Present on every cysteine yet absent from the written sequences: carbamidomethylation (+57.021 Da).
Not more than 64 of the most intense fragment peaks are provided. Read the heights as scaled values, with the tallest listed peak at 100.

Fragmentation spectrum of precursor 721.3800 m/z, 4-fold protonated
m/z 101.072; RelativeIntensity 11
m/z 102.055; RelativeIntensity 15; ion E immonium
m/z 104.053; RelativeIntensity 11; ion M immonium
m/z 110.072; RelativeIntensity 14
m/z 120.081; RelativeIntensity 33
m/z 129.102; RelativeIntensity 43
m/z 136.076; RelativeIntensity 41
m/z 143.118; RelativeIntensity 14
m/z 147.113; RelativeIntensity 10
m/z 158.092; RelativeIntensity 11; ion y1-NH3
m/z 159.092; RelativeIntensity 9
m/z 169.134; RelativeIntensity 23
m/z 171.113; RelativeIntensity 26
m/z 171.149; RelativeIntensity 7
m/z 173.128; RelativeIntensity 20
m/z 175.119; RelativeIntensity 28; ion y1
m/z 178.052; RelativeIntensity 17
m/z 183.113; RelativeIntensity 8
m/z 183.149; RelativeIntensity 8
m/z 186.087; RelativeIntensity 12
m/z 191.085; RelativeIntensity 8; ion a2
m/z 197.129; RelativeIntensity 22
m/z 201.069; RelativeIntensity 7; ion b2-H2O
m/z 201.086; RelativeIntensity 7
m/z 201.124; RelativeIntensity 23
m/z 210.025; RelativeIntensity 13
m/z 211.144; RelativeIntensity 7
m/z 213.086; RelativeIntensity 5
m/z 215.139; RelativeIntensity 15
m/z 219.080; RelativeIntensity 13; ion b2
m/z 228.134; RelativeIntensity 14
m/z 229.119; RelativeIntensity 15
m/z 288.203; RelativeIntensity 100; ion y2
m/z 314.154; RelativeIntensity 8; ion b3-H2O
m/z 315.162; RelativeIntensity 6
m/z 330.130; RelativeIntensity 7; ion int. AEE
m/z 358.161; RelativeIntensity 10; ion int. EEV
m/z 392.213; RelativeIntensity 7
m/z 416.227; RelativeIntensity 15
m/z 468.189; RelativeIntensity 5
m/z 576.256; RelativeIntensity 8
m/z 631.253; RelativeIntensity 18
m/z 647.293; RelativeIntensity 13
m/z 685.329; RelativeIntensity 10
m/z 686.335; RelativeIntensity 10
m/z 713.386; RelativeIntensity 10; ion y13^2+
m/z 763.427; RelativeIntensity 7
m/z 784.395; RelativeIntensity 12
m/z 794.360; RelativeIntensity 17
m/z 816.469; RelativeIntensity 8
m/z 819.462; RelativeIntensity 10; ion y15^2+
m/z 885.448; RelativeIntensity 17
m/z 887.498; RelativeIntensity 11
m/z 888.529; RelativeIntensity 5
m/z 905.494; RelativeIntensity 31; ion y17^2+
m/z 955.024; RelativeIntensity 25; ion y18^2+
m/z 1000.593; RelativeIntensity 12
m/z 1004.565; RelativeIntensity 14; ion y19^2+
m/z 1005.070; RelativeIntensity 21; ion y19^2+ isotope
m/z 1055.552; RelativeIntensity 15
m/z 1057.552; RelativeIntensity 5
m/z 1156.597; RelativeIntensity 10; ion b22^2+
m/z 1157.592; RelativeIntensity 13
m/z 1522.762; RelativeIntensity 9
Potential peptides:
- MSIN[Deamidated]AEEVVVGDLVEVKGGDRIPADLR - medium
- MSINAEEVVVGDLVEVKGGDRIPADLR via the M+1 peak - very low
The 1 Da shift has two readings: isotope or deamidation.
Protein match: Sodium/potassium-transporting ATPase subunit alpha-1 (ATP1A1, P05023) | Position in protein: 178-204

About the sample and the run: Biological source: Homo sapiens. The sample: material: peripheral blood mononuclear cells; treatment: inflammatory stimulation; extract: cytoplasmic protein fraction; method: Q Exactive, shotgun LC-MS/MS. enzyme=trypsin. The method of fragmentation was HCD.